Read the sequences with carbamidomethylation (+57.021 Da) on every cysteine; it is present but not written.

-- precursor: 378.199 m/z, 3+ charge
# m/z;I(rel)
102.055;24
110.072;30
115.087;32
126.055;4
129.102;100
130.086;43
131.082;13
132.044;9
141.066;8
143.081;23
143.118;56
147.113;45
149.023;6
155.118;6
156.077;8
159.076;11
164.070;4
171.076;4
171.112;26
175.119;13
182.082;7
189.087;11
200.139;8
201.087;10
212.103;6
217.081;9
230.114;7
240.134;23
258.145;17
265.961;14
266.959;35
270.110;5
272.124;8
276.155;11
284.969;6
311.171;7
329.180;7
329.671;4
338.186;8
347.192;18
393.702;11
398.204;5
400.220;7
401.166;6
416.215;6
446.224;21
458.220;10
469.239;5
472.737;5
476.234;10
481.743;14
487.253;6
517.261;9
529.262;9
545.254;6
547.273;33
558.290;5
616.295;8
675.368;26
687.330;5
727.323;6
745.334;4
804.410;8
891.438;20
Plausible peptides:
1. VAASEKAEAEK: very high
PTMs: none
Bond coverage: 10 of 10
From protein: Hypersensitive-induced response protein 3 (HIR3, Q9SRH6)
Residues: 172-182
Species: Arabidopsis thaliana
Neutral mass: 1131.575 Da
Peak labels: 147.113 = y1; 276.155 = y2; 347.192 = y3; 476.234 = y4; 547.273 = y5; 675.368 = y6; 338.186 = y6²⁺; 804.410 = y7; 891.438 = y8; 446.224 = y8²⁺; 481.743 = y9²⁺; 517.261 = y10²⁺; 171.112 = b2; 329.180 = b4; 458.220 = b5; 393.702 = b8²⁺; 129.102 = y1-H2O; 130.086 = y1-NH3; 258.145 = y2-H2O; 529.262 = y5-H2O; 329.671 = y6-NH3²⁺; 472.737 = y9-H2O²⁺; 311.171 = b4-H2O; 143.118 = a2; 115.087 = internal AA-CO; 131.082 = internal AS-CO; 141.066 = internal AS-H2O; 143.081 = internal AA; 159.076 = internal AS; 189.087 = internal SE-CO; 200.139 = internal KA; 201.087 = internal AE; 212.103 = internal AAS-H2O; 217.081 = internal SE; 230.114 = internal AAS; 272.124 = internal AEA; 400.220 = internal KAEA; 401.166 = internal AEAE; 416.215 = internal ASEK; 102.055 = imm(E)

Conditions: Sample organism: Arabidopsis thaliana. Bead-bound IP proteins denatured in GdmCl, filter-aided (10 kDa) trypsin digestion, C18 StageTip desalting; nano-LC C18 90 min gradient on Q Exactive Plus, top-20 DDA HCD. The protease used was trypsin. Acquisition details: instrument Q Exactive Plus, fragmentation HCD.